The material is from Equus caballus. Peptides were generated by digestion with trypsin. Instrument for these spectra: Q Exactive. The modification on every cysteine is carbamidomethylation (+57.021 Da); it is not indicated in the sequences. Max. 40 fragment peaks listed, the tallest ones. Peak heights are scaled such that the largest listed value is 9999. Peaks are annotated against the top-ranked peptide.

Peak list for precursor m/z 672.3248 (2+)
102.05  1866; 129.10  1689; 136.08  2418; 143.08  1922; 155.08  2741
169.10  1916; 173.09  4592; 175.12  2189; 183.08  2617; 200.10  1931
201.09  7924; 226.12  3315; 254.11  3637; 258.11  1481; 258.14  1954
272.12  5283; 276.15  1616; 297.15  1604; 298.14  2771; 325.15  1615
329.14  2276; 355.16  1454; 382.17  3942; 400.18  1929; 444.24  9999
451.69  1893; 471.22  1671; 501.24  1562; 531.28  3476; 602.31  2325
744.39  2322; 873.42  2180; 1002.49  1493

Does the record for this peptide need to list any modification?
No, nothing to report.

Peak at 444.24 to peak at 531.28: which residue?
With a residue mass of 87.03, serine (S) matches the gap of 87.04.

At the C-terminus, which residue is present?
K, lysine.

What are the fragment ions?
y4 = 444.24, b2 = 201.09, b3 = 272.12, a2 = 173.09, b5-18 = 382.17, b3-18 = 254.11, y5 = 531.28, internal PAE = 298.14, b2-18 = 183.08, y6 = 602.31, y8 = 744.39, internal AGAE = 329.14, y9 = 873.42, y2-18 = 258.14, internal AAG = 200.10, b5 = 400.18, internal AA = 143.08, internal PA = 169.10, a1 = 102.05, y1-18 = 129.10, b6 = 471.22, y2 = 276.15, b4-18 = 325.15, y11(2+) = 501.24, internal GAE = 258.11

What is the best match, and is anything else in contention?
* EAAAGAEAAASPAEK (99%)

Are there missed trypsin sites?
Zero.

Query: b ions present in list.
b2, b3, b5 and b6.